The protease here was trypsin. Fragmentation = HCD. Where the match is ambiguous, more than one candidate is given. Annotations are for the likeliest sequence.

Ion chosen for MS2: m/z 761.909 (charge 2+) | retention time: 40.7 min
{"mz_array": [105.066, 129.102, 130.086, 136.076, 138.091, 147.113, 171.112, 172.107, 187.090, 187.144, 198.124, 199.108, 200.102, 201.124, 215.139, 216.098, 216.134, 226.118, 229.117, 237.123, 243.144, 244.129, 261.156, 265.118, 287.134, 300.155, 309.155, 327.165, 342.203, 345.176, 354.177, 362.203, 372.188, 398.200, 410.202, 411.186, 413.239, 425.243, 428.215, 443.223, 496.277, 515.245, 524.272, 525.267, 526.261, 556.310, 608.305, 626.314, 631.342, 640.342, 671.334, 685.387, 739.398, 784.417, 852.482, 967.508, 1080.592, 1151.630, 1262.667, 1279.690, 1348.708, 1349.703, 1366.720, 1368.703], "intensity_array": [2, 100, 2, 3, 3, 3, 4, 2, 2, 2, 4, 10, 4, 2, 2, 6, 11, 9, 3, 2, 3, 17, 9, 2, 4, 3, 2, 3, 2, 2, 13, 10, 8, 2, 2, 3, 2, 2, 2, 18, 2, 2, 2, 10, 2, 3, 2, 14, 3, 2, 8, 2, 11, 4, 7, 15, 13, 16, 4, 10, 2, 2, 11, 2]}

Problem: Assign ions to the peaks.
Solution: 129.102 a1, 130.086 y1-NH3, 136.076 Imm-Y, 147.113 y1, 172.107 int. QA-CO, 187.144 int. LT-CO, 200.102 int. QA, 201.124 int. LD-CO, 215.139 int. LT, 216.098 int. SQ, 216.134 a2, 226.118 b2-H2O, 229.117 int. LD, 237.123 int. TY-CO, 243.144 y2-H2O, 244.129 b2, 261.156 y2, 265.118 int. TY, 287.134 int. SQA, 300.155 int. ALD, 342.203 int. LDI, 345.176 y3-NH3, 354.177 b3-H2O, 362.203 y3, 372.188 b3, 413.239 int. ALDI, 428.215 int. QALD, 443.223 b4, 525.267 y4, 556.310 b5, 608.305 y5-H2O, 626.314 y5, 631.342 y11-H2O 2+, 640.342 y11 2+, 671.334 b6, 739.398 y6, 784.417 b7, 852.482 y7, 967.508 y8, 1080.592 y9, 1151.630 y10, 1262.667 b11, 1279.690 y11, 1348.708 y12-H2O, 1349.703 y12-NH3, 1366.720 y12

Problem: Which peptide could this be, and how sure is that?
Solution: {"[Carbamidomethyl]-VSQALDILTYTNK": 0.85}

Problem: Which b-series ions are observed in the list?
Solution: b2, b3, b4, b5, b6, b7 and b11.

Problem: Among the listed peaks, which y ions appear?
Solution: y1, y2, y3, y4, y5, y6, y7, y8, y9, y10, y11 and y12.

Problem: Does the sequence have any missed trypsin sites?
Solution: Missed sites: 0.

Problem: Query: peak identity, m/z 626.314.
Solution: The ion y5 accounts for m/z 626.314: the last 5 residues (TYTNK), charge 1+.